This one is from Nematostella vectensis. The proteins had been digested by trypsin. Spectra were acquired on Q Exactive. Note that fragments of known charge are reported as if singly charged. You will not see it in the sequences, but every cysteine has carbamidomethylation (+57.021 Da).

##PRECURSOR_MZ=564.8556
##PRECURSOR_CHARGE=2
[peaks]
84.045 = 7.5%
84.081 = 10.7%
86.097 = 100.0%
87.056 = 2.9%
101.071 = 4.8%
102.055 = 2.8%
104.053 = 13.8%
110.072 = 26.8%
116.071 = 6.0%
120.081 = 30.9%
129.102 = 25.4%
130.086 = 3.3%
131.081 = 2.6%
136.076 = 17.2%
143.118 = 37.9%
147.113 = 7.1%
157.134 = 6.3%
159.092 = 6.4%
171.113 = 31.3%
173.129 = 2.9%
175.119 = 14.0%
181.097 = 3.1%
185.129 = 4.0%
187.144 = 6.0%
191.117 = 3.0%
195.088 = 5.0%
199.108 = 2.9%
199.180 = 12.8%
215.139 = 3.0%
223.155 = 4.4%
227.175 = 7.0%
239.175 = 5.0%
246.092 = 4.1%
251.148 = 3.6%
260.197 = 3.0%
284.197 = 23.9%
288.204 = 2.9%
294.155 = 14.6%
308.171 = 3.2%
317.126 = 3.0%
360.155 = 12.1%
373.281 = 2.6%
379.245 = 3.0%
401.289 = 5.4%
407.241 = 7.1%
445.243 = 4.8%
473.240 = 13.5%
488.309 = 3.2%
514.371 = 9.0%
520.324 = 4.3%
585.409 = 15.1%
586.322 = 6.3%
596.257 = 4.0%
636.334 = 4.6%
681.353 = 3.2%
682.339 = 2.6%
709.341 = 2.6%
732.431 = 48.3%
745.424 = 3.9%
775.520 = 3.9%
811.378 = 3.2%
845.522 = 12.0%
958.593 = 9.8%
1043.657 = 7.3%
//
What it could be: {"AVILPFDIIK": 0.99}
Modified residues: none; Calculated mass: 1127.6954 Da; Explained intensity: 58%; Bond coverage: 7 of 9; Protein: Mitochondrial thiamine pyrophosphate carrier (NEMVEDRAFT_v1g195684, A7T3S4); Residues: 240-249; Precursor neutral mass: 1127.697 Da
Fragment annotation:
86.10,Imm-L/I
732.43,y6
143.12,a2
171.11,b2
120.08,Imm-F
129.10,y1-H2O
284.20,b3
473.24,int. LPFD
199.18,int. IL-CO
360.16,int. PFD
84.08,Imm-K-NH3
958.59,y8
147.11,y1
227.18,int. IL
586.32,int. PFDII
130.09,y1-NH3
488.31,y4
260.20,y2
373.28,y3